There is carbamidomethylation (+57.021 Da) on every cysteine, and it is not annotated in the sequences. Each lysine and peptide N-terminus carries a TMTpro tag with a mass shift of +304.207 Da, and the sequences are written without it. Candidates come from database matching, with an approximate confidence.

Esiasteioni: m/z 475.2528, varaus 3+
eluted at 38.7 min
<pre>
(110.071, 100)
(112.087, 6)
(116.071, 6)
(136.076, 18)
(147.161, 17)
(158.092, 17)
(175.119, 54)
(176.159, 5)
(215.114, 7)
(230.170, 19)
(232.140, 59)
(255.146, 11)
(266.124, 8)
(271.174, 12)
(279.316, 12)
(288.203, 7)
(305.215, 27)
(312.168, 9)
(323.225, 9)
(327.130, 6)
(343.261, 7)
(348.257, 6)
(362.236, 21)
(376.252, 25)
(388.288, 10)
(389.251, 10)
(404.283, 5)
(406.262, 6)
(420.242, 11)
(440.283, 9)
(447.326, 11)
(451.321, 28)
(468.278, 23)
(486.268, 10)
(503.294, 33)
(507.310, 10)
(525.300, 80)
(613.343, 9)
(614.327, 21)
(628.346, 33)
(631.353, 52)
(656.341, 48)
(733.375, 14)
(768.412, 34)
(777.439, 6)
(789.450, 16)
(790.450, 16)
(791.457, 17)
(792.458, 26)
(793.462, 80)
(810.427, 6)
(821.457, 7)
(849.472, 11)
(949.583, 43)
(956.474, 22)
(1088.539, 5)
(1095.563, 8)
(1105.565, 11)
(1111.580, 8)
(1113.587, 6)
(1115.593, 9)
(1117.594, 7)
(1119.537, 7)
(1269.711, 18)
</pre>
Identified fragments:
175.119  y1 +R
288.203  y2 +L
389.251  y3 +T
503.294  y4 +N
631.353  y5 +Q
768.412  y6 +H
956.474  y8 +GM
468.278  b1 +Y
525.300  b2 +G
656.341  b3 +M
158.092  y1-NH3
271.174  y2-NH3
486.268  y4-NH3
613.343  y5-H2O
614.327  y5-NH3
440.283  a1
628.346  a3
266.124  HQ internal
110.071  H immonium
112.087  R-NH3 immonium
136.076  Y immonium
305.215  cleaved tag
ID: YGMHQNTLR
P(correct): 0.99
Modified residues: only the fixed ones | Calculated monoisotopic mass: 1422.7363 Da | Precursor error: +0.2 ppm | Explained intensity: 50% | From protein: 60S ribosomal export protein NMD3 (Nmd3, Q99L48) | Protein positions: 179-187 | Protein's organism: Mus musculus | Observed mass: 1422.737 Da

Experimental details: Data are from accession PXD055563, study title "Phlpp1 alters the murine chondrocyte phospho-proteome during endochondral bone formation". Source organism: Mus musculus. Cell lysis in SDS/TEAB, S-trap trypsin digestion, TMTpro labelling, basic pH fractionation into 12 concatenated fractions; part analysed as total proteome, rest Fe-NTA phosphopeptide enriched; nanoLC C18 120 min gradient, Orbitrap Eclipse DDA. Sample details: material: chondrocytes; extract: total protein (unenriched); fraction: 04. Proteins were subjected to digestion with trypsin.